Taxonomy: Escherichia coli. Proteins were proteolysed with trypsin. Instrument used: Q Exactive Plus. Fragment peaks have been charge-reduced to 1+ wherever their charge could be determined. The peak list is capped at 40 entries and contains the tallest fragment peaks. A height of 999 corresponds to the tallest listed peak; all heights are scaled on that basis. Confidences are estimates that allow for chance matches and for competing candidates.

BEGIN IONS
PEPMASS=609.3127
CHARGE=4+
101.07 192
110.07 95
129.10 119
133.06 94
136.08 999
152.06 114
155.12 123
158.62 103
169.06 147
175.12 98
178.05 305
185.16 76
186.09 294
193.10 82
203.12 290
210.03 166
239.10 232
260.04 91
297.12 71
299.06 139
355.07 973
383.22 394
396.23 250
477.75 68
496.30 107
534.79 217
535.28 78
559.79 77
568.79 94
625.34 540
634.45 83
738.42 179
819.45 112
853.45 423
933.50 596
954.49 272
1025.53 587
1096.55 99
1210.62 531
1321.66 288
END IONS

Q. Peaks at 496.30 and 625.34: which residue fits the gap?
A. The match is glutamate (E): gap 129.04, residue mass 129.04.

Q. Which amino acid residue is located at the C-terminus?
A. Arginine, R.

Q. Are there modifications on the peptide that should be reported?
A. Modifications to report: none.

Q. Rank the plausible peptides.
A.
1. VMIHQPLGGYQGQATDIEIHAR | 99%

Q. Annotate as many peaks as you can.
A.
ion	m/z
y1	175.12
y3	383.22
y4	496.30
y5	625.34
y6	738.42
y7	853.45
y8	954.49
y8++	477.75
y9	1025.53
y11	1210.62
b7	819.45
b9	933.50
b10	1096.55
y10-NH3++	568.79
y12-NH3	1321.66
a2	203.12
int. QG	186.09
Q immonium	101.07
H immonium	110.07
Y immonium	136.08

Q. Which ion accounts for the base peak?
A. m/z 136.08 is due to Y immonium, that is, the immonium ion of tyrosine.

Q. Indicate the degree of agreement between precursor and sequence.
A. The calculated m/z comes out at 609.3129, for an error of -0.3 ppm.

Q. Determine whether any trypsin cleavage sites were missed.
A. Missed sites: 0.